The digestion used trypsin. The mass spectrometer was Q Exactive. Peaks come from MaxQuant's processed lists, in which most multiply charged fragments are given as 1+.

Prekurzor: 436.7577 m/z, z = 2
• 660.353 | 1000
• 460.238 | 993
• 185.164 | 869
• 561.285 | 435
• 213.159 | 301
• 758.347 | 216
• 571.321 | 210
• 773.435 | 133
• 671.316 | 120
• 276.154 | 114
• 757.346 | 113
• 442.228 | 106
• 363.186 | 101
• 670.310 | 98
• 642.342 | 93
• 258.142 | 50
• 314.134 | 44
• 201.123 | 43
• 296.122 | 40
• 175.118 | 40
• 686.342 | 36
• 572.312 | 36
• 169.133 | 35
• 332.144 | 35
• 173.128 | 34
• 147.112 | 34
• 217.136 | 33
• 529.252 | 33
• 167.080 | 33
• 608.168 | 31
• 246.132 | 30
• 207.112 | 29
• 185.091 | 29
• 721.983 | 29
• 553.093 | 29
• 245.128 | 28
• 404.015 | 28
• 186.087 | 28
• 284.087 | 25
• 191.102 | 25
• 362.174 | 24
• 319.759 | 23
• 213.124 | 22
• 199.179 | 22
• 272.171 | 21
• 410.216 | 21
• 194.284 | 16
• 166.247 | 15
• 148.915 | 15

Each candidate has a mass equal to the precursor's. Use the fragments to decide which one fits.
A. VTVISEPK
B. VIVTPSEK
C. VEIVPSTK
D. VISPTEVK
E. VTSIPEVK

Best fit: B
Matched b and y ions stand at 4 for A, 8 for B, 2 for C, 4 for D and 3 for E.

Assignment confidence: 0.99
Identified fragments: 147.112 = y1, 167.080 = PS-H2O internal, 173.128 = VT-CO internal, 185.091 = PS internal, 185.164 = a2, 201.123 = VT internal, 213.159 = b2, 258.142 = y2-H2O, 276.154 = y2, 296.122 = PSE-H2O internal, 314.134 = PSE internal, 363.186 = y3, 442.228 = y4-H2O, 460.238 = y4, 561.285 = y5, 642.342 = y6-H2O, 660.353 = y6, 773.435 = y7